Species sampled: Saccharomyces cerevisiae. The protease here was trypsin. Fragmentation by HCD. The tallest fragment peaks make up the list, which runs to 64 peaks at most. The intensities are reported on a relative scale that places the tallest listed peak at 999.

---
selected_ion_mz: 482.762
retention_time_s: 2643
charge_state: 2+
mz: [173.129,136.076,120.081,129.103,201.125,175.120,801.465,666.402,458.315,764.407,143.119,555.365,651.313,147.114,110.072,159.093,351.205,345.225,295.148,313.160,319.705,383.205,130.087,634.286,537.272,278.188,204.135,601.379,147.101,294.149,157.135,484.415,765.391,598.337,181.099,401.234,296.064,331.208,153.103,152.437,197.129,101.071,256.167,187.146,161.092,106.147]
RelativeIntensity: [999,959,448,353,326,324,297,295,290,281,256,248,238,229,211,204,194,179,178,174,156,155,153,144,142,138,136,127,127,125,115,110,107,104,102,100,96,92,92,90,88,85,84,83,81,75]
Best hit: SLLNGEFGK (99%)
PTMs: none
Molecular formula: C43H69N11O14
Theoretical neutral mass: 963.5025 Da
Intensity explained: 38%
Bonds covered: 6 of 8
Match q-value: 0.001
Residues the ladder does not order: S1-L2, G5-E6
Fragment matches: 120.081: Imm-F, 129.103: y1-H2O, 130.087: y1-NH3, 147.114: y1, 173.129: a2, 201.125: b2, 204.135: y2, 351.205: y3, 537.272: y5, 634.286: y6-NH3, 651.313: y6, 764.407: y7